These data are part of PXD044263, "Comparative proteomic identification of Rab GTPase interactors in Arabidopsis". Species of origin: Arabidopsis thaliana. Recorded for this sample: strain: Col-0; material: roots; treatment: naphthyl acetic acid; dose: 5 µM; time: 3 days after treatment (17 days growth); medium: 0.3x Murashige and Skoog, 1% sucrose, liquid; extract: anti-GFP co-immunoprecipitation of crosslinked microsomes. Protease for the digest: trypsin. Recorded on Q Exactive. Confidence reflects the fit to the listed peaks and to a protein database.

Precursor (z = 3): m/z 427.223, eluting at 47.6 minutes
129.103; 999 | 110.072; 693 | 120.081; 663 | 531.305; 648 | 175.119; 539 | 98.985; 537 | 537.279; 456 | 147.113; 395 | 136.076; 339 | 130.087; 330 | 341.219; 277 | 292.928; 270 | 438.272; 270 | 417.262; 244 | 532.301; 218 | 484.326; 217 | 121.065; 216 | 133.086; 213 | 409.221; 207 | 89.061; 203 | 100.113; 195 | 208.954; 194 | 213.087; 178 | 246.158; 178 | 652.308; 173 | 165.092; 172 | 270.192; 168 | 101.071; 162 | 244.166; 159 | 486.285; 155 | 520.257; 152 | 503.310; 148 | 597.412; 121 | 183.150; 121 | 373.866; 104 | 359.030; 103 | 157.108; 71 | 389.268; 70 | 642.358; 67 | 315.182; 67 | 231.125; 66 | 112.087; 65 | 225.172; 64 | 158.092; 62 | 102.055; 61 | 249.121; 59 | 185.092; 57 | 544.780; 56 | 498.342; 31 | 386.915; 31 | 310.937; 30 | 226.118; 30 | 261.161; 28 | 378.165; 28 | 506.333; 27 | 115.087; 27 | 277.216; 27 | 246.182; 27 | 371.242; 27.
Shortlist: {"RLFNPDQYAR": "secure"}
Molecular formula: C57H86N18O16; Intensity explained: 38%; Order taken from the database: R1-L2
Matched peaks:
129.103; 999 (?) | 110.072; 693 (?) | 120.081; 663 (imm. F) | 531.305; 648 (b4) | 175.119; 539 (y1) | 98.985; 537 (?) | 537.279; 456 (y4) | 147.113; 395 (?) | 136.076; 339 (imm. Y) | 130.087; 330 (?) | 341.219; 277 (?) | 292.928; 270 (?) | 438.272; 270 (?) | 417.262; 244 (b3) | 532.301; 218 (?) | 484.326; 217 (?) | 121.065; 216 (?) | 133.086; 213 (?) | 409.221; 207 (y3) | 89.061; 203 (?) | 100.113; 195 (?) | 208.954; 194 (?) | 213.087; 178 (?) | 246.158; 178 (y2) | 652.308; 173 (y5) | 165.092; 172 (?) | 270.192; 168 (b2) | 101.071; 162 (imm. Q) | 244.166; 159 (?) | 486.285; 155 (?) | 520.257; 152 (y4-NH3) | 503.310; 148 (a4) | 597.412; 121 (?) | 183.150; 121 (?) | 373.866; 104 (?) | 359.030; 103 (?) | 157.108; 71 (y1-H2O) | 389.268; 70 (a3) | 642.358; 67 (?) | 315.182; 67 (?) | 231.125; 66 (?) | 112.087; 65 (imm. R-NH3) | 225.172; 64 (?) | 158.092; 62 (y1-NH3) | 102.055; 61 (?) | 249.121; 59 (?) | 185.092; 57 (?) | 544.780; 56 (?) | 498.342; 31 (?) | 386.915; 31 (?) | 310.937; 30 (?) | 226.118; 30 (?) | 261.161; 28 (?) | 378.165; 28 (?) | 506.333; 27 (?) | 115.087; 27 (?) | 277.216; 27 (?) | 246.182; 27 (?) | 371.242; 27 (?).